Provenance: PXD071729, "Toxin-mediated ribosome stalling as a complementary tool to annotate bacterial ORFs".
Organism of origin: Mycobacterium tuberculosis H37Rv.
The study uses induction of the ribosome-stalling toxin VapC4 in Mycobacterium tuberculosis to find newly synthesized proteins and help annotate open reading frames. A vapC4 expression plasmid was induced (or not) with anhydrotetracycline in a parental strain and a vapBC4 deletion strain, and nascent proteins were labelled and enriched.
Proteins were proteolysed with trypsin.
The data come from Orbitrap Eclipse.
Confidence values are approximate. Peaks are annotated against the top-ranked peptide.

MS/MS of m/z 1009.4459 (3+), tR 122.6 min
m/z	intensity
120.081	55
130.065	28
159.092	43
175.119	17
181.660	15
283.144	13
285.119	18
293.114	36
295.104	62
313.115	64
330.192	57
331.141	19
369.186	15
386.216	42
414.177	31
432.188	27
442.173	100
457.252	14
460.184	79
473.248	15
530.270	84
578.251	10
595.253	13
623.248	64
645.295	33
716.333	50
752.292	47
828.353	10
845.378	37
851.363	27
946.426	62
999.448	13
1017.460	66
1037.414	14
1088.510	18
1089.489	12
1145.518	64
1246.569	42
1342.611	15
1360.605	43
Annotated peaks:
175.119,y1 +R
386.216,y3 +PN
473.248,y4 +S
530.270,y5 +G
645.295,y6 +D
716.333,y7 +A
845.378,y8 +E
946.426,y9 +T
1017.460,y10 +A
1088.510,y11 +A
1145.518,y12 +G
1246.569,y13 +T
1360.605,y14 +N
313.115,b4
460.184,b5 +F
623.248,b6 +Y
752.292,b7 +E
851.363,b8 +V
1037.414,b10 +DA
369.186,y3-NH3
828.353,y8-NH3
999.448,y10-H2O
1342.611,y14-H2O
295.104,b4-H2O
442.173,b5-H2O
285.119,a4
432.188,a5
595.253,a6
293.114,int YE
331.141,int SGW
120.081,F immonium
159.092,W immonium
Candidates:
1) AN(-nh3)GSFYEVDAISGWWNTGAATEADGSPNR | favoured, 70%
Measured neutral mass: 3025.316 Da